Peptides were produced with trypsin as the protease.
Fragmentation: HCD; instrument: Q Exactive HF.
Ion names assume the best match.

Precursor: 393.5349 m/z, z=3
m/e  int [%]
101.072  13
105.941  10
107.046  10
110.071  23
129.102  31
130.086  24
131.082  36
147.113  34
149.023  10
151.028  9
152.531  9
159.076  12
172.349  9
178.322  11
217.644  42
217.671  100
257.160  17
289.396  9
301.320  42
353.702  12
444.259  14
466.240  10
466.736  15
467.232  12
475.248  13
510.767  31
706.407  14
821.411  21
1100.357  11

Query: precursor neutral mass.
With 1.00728 as the proton mass, (m/z − 1.00728) × 3 = 1177.583 Da.

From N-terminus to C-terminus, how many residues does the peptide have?
A total of 11 residues.

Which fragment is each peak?
y1 +K 147.113; y6 706.407; y6 2+ 353.702; y7 +D 821.411; y8 2+ +Q 475.248; y9 2+ +A 510.767; b2 +AS 159.076; y1-H2O 129.102; y1-NH3 130.086; y2-H2O 257.160; y8-H2O 2+ 466.240; y8-NH3 2+ 466.736; a2 131.082; immonium Q 101.072

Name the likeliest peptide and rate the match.
ASAQDARFGQK (prob. 99%)

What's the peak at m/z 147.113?
At m/z 147.113: y1, corresponding to the last residue (K), charge 1+.